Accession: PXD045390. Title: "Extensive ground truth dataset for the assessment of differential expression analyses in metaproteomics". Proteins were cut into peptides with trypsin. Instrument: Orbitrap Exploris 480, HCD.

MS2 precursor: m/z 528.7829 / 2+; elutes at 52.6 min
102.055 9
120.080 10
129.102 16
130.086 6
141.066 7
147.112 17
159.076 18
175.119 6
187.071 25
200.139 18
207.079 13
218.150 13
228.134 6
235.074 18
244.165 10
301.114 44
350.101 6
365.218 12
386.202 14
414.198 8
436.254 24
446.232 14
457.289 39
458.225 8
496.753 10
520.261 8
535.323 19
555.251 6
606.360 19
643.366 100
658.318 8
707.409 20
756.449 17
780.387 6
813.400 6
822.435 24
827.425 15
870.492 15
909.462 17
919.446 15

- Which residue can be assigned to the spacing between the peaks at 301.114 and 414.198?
  Spacing 113.084 -> leucine or isoleucine (L/I), residue mass 113.084.

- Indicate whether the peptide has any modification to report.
  No modifications to list.

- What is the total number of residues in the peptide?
  Peptide length = 9 residues.

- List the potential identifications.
  - GENIWGRPK, very high

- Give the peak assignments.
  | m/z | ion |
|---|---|
| 102.055 | imm. E |
| 129.102 | y1-H2O |
| 130.086 | y1-NH3 |
| 147.112 | y1 |
| 159.076 | a2 |
| 187.071 | b2 |
| 200.139 | internal NI-CO |
| 228.134 | internal NI |
| 244.165 | y2 |
| 301.114 | b3 |
| 386.202 | a4 |
| 414.198 | b4 |
| 457.289 | y4 |
| 643.366 | y5 |
| 756.449 | y6 |
| 813.400 | b7 |
| 870.492 | y7 |